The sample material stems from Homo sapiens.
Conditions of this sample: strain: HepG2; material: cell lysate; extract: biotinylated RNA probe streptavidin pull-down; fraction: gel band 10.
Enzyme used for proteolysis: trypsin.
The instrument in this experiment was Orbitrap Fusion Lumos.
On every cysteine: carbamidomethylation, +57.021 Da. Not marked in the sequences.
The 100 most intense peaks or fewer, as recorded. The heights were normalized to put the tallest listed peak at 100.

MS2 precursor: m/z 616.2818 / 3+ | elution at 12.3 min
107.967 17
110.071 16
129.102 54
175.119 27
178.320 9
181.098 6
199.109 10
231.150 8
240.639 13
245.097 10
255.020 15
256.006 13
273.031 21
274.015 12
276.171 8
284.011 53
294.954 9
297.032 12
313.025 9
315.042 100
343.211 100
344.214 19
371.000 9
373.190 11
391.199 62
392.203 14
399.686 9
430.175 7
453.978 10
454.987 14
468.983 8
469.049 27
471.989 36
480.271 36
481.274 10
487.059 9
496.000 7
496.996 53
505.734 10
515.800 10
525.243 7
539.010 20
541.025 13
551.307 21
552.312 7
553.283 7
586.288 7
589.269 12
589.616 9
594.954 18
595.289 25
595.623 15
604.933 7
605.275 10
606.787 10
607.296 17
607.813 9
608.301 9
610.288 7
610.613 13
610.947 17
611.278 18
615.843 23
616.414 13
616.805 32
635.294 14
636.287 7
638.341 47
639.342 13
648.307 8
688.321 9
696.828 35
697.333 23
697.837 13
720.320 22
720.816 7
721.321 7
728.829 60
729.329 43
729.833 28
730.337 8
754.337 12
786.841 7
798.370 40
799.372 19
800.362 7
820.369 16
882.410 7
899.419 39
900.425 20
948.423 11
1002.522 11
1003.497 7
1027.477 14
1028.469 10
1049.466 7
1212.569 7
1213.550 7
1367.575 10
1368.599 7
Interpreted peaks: 110.071 [Imm-H]; 175.119 [y1]; 240.639 [y4 2+]; 245.097 [int PM(+15.99)]; 276.171 [b2]; 343.211 [y3]; 344.214 [y3 isotope]; 373.190 [b3-H2O]; 391.199 [b3]; 392.203 [b3 isotope]; 399.686 [y7 2+]; 430.175 [int PM(+15.99)GQ]; 480.271 [y4]; 481.274 [y4 isotope]; 505.734 [y9-NH3 2+]; 525.243 [b9 2+]; 551.307 [y5]; 552.312 [y5 isotope]; 594.954 [precursor-CH4SO 3+]; 595.289 [precursor-CH4SO 3+ isotope]; 595.623 [precursor-CH4SO 3+ 2nd isotope]; 606.787 [y11 2+]; 607.296 [a5]; 608.301 [a5 isotope]; 610.288 [precursor-H2O 3+]; 610.613 [precursor-NH3 3+]; 610.947 [precursor-NH3 3+ isotope]; 611.278 [precursor-NH3 3+ 2nd isotope]; 635.294 [b5]; 638.341 [y6]; 639.342 [y6 isotope]; 696.828 [y13-CH4SO 2+]; 697.333 [y13-CH4SO 2+ isotope]; 697.837 [y13-CH4SO 2+ 2nd isotope]; 720.320 [y13-NH3 2+]; 720.816 [y13-NH3 2+ isotope]; 721.321 [y13-NH3 2+ 2nd isotope]; 728.829 [y13 2+]; 729.329 [y13 2+ isotope]; 729.833 [y13 2+ 2nd isotope]; 730.337 [y13 2+ 3rd isotope]; 798.370 [y7]; 799.372 [y7 isotope]; 820.369 [b7]; 899.419 [y8]; 900.425 [y8 isotope]; 948.423 [b8]; 1027.477 [y9]; 1049.466 [b9]; 1212.569 [y11]; 1367.575 [b12]
ID: KFDPM(+15.99)GQQTCSAHPAR - secure
Calculated monoisotopic mass: 1845.8250 Da | Explained intensity: 57% | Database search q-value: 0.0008 | Taxon: Homo sapiens